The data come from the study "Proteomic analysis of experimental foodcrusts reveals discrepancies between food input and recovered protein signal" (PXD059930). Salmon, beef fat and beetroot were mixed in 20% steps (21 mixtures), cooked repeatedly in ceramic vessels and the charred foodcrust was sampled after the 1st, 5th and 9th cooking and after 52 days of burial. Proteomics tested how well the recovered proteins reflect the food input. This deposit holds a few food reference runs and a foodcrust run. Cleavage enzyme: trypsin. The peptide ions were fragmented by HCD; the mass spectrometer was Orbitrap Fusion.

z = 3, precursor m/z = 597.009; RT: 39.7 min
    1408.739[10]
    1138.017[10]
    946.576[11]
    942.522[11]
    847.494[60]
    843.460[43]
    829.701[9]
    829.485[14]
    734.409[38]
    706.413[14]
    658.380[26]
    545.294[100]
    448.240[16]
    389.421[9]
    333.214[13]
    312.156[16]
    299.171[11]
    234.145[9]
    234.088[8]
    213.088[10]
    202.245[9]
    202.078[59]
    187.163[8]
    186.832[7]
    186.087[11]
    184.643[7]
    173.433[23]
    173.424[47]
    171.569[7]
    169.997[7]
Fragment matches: 186.087: internal-GQ | 213.088: internal-PD | 234.145: y2 | 299.171: internal-GQL | 312.156: internal-PDV | 333.214: y3 | 448.240: y4 | 545.294: y5 | 658.380: y6 | 706.413: a6 | 734.409: b6 | 829.485: b7-H2O | 843.460: y8 | 847.494: b7 | 942.522: y9
Sequences that fit:
* KLYESLLVGQLPDVSK	99%
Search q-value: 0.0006
Residues whose order the peaks leave open: K1-L6, G9-Q10, S15-K16